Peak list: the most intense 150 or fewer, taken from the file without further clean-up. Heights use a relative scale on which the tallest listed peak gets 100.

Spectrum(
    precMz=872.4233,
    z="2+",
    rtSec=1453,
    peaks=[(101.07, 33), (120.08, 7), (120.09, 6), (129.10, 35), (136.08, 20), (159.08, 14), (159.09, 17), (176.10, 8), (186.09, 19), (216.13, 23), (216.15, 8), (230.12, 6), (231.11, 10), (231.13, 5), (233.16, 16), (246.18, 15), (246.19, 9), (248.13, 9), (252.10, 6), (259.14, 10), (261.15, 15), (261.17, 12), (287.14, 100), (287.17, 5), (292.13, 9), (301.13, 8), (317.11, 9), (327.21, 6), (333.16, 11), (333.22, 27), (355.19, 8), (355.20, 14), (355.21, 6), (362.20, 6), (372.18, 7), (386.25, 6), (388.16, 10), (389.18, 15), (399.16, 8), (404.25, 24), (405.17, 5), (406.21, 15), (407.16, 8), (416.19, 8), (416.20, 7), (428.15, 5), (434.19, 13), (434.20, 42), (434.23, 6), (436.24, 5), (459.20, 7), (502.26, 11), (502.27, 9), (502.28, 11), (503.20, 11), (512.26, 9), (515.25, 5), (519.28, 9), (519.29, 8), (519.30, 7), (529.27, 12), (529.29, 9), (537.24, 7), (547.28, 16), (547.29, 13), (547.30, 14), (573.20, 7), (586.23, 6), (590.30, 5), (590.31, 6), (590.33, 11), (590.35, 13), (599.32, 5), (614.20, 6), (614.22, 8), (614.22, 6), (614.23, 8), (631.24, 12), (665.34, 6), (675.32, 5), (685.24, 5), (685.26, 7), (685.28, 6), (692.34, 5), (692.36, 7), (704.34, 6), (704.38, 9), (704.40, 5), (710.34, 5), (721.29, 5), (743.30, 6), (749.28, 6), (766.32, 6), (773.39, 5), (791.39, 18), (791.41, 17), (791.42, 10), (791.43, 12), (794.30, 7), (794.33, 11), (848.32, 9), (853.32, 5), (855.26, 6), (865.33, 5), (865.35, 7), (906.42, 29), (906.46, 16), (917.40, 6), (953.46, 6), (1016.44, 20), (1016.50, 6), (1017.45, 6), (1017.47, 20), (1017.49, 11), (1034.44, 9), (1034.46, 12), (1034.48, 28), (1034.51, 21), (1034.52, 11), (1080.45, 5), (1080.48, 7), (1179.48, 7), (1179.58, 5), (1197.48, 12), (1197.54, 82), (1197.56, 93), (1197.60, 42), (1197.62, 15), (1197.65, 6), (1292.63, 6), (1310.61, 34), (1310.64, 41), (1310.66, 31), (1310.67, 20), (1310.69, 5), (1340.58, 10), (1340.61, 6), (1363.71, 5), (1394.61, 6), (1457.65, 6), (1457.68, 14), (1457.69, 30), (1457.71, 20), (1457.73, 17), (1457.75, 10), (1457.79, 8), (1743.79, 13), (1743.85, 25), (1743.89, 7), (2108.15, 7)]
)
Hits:
#1 TGQFLYQDSNWASKV (99%)
Formula: C79H114N20O25 | Mass error: +3.2 ppm | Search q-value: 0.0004 | Source protein: Transferrin receptor protein 1 (TFRC, P02786) | Residues whose order the peaks leave open: T1-G2, K14-V15
Ion assignments:
m/z 287.14: b3
m/z 1197.56: y10
m/z 434.20: b4
m/z 1310.64: y11
m/z 906.42: y8
m/z 1034.48: y9
m/z 333.22: y3
m/z 404.25: y4
m/z 136.08: Imm-Y
m/z 1017.47: y9-NH3
m/z 1457.71: y12
m/z 791.41: y7
m/z 159.09: Imm-W
m/z 246.18: y2
m/z 406.21: a4
m/z 159.08: b2
m/z 547.29: b5
m/z 529.27: b5-H2O
m/z 590.33: y5
m/z 1340.58: b11
m/z 259.14: a3
m/z 388.16: internal-SNW
m/z 704.38: y6
m/z 519.29: a5
m/z 407.16: internal-YQD
m/z 416.19: b4-H2O
m/z 120.08: Imm-F
m/z 1016.50: y9-H2O
m/z 1292.63: y11-H2O
m/z 1394.61: b12-NH3
m/z 386.25: y4-H2O
m/z 773.39: y7-H2O
m/z 692.34: b6-H2O
m/z 287.17: internal-ASK

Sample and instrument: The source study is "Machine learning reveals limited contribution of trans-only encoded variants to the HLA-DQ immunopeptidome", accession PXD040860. The sample was obtained from Homo sapiens. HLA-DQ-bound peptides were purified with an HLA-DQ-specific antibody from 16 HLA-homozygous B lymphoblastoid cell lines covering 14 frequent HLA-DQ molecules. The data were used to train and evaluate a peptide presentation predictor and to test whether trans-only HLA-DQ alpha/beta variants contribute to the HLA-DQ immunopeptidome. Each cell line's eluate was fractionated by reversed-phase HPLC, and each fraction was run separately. Experimental condition: run type: fraction series; strain: IHW09090; material: HLA-homozygous B lymphoblastoid cells; medium: RPMI with 15% fetal bovine serum and sodium pyruvate; extract: HLA-DQ-bound peptides (SPVL3 antibody affinity eluate); fraction: RP-HPLC fraction 23. Prep note: protease digestion skipped. These spectra were measured on TripleTOF 5600.